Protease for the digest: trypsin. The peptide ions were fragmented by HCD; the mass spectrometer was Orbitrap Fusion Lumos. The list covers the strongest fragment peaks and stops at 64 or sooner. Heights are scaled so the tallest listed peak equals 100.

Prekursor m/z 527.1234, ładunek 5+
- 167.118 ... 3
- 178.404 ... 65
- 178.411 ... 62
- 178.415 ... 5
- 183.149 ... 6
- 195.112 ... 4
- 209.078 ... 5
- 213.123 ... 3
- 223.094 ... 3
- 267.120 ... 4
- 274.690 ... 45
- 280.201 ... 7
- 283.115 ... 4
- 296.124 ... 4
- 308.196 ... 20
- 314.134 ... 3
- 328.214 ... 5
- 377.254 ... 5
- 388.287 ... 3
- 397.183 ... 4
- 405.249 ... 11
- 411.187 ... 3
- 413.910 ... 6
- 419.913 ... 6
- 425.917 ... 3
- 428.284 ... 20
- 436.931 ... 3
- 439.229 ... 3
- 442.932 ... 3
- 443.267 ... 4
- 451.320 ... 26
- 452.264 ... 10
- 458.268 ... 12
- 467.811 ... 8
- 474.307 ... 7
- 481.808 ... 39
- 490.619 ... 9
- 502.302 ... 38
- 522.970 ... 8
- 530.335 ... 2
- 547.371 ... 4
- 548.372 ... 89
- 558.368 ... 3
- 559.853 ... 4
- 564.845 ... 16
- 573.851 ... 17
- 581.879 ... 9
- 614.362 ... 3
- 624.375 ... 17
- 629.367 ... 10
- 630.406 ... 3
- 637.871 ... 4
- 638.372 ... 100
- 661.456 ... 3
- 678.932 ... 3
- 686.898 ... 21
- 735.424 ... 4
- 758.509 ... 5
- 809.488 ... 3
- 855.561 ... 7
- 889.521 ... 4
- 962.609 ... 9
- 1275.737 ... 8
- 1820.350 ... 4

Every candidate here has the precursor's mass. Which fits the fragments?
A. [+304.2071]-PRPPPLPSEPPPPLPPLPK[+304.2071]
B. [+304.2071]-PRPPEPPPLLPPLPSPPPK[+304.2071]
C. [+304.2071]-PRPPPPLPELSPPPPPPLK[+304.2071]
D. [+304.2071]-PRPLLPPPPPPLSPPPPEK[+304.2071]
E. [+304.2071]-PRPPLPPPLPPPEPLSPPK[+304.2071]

Which one? A, [+304.2071]-PRPPPLPSEPPPPLPPLPK[+304.2071]. Matched b and y ions: 20 for A, 5 for B, 8 for C, 3 for D and 8 for E.

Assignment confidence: near certain, 99%
Peak identities:
451.32: y1+
548.37: y2+
274.69: y2++
661.46: y3+
758.51: y4+
855.56: y5+
428.28: y5++
581.88: y8++
630.41: y9++
678.93: y10++
558.37: b2+
328.21: b3++
962.61: b6+
481.81: b6++
530.34: b7++
573.85: b8++
1275.74: b9+
638.37: b9++
686.90: b10++
735.42: b11++
564.85: b8-H2O++
629.37: b9-H2O++
167.12: internal PP-CO
195.11: internal PP
296.12: internal PSE-H2O
308.20: internal PPL
314.13: internal PSE
405.25: internal PPPL
411.19: internal PSEP
502.30: internal PPPLP